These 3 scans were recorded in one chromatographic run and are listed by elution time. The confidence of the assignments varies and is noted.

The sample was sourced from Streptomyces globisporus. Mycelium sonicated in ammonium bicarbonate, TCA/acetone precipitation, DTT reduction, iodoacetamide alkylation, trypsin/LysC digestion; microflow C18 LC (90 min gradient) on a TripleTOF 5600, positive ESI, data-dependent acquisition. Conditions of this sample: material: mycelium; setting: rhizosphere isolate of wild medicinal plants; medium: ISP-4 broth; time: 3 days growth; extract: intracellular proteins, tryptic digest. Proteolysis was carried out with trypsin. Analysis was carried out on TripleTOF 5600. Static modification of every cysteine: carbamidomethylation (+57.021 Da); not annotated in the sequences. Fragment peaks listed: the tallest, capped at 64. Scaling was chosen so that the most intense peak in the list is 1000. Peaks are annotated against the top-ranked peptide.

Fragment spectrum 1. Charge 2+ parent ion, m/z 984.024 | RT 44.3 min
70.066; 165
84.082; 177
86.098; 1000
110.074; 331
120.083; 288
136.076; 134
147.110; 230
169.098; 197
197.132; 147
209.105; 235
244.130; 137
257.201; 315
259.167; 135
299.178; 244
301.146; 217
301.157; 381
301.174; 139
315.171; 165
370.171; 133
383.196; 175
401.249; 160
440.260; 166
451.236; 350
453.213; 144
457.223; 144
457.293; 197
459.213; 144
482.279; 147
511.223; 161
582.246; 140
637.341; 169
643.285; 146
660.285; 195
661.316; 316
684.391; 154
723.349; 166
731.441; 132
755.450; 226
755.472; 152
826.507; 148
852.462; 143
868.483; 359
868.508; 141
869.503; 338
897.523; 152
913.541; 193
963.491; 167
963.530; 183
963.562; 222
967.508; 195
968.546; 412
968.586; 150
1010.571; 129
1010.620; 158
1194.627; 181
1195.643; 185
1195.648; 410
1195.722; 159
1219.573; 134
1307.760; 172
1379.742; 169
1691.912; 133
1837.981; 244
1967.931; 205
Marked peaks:
mz,ion
147.110,y1 +K
731.441,y7
868.483,y8 +H
1307.760,y12
244.130,b2 +(+43.01)-SL
301.146,b3 +G
660.285,b7
370.171,b4-H2O
86.098,imm(L/I)
110.074,imm(H)
Potential peptides:
  (+43.01)-SLGSSNAINIVHATVEALK	0.35

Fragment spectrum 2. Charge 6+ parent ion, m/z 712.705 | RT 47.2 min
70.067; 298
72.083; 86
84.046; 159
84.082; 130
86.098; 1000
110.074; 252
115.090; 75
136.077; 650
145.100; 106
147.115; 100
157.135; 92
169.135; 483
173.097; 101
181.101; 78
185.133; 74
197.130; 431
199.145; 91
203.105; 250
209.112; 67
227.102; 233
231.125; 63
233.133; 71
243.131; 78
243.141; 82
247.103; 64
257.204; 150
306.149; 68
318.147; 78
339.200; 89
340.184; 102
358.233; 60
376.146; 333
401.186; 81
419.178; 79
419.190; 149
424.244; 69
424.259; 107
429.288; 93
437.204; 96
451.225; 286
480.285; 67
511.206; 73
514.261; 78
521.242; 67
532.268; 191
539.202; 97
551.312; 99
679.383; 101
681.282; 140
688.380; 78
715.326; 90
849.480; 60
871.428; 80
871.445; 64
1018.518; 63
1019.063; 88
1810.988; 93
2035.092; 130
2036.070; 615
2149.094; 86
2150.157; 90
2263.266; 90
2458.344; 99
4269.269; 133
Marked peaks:
mz,ion
147.115,y1 +K
480.285,y4 +AYV
551.312,y5 +A
688.380,y6 +H
1810.988,y15
2036.070,y17 +PQ
2150.157,y18 +N
2263.266,y19 +I
437.204,b4
318.147,b3-H2O
419.190,b4-H2O
532.268,b5-H2O
871.445,b8-H2O
145.100,a2
169.135,int(PV-CO)
197.130,int(PV)
227.102,int(PE)
306.149,int(YAA)
424.259,int(PVIN)
70.067,imm(P)
72.083,imm(V)
84.046,imm(E-H2O)
84.082,imm(K-NH3)
86.098,imm(L/I)
110.074,imm(H)
136.077,imm(Y)
Potential peptides:
  ATYTLPELPYDYAALEPVINPQIIELHHDKHHAAYVK as its M+1 isotope	0.55

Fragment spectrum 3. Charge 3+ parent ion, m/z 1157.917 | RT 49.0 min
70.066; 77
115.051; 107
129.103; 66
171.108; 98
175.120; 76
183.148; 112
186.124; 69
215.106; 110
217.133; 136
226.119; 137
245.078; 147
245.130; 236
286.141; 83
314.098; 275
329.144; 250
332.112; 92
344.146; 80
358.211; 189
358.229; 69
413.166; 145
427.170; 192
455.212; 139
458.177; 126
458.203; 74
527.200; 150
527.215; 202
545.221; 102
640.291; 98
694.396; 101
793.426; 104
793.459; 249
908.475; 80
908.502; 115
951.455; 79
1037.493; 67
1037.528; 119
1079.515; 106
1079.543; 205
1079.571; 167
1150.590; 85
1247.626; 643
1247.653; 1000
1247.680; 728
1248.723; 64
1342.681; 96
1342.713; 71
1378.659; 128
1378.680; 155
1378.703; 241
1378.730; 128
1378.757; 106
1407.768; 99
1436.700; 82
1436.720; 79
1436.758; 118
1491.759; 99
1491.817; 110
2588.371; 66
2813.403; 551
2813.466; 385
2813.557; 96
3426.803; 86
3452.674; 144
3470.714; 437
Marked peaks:
mz,ion
175.120,y1 +R
694.396,y6
793.459,y7 +V
908.475,y8 +D
1037.528,y9 +E
1150.590,y10 +I
1247.653,y11 +P
1378.703,y12 +M
1491.759,y13 +L
115.051,b1 +(+43.01)-A
329.144,b3 +VD
545.221,b5 +ES
527.215,b5-H2O
640.291,b6-H2O
1247.626,b11-H2O
186.124,a2
314.098,int(DES-H2O)
332.112,int(DES)
344.146,int(VDE)
358.211,int(PFL)
455.212,int(PIED)
70.066,imm(P)
Potential peptides:
  (+43.01)-AVDESIPQPERDVEKPFLMPIEDVFTITGR	0.30